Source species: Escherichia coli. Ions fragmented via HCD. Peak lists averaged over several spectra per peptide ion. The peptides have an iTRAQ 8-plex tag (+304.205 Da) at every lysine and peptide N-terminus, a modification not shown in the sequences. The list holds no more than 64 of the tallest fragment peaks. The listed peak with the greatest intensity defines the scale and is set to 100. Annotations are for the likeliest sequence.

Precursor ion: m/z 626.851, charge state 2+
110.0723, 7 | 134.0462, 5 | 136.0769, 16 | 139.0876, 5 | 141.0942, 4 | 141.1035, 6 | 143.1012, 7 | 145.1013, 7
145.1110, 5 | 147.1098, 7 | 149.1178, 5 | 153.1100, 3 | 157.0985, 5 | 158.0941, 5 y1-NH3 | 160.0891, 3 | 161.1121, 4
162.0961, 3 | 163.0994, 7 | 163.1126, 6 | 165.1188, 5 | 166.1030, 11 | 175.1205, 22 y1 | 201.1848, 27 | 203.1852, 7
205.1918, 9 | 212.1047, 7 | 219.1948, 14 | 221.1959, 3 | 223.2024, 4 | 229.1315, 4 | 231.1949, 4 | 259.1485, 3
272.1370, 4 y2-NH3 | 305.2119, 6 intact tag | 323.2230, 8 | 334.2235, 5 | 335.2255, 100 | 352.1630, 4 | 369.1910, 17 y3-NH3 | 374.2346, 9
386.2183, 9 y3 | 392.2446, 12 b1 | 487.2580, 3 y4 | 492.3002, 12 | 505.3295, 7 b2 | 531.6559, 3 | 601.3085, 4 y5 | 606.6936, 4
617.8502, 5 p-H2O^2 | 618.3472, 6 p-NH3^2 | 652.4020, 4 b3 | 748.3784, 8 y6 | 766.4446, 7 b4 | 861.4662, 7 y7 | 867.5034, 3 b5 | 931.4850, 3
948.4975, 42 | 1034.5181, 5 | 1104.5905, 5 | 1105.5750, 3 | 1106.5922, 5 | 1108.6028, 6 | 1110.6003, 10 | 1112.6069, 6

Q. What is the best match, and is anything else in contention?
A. SLFNTPNR
Match confidence: 0.99

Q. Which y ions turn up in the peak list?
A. y1, y3, y4, y5, y6 and y7.

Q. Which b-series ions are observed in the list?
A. b1, b2, b3, b4 and b5.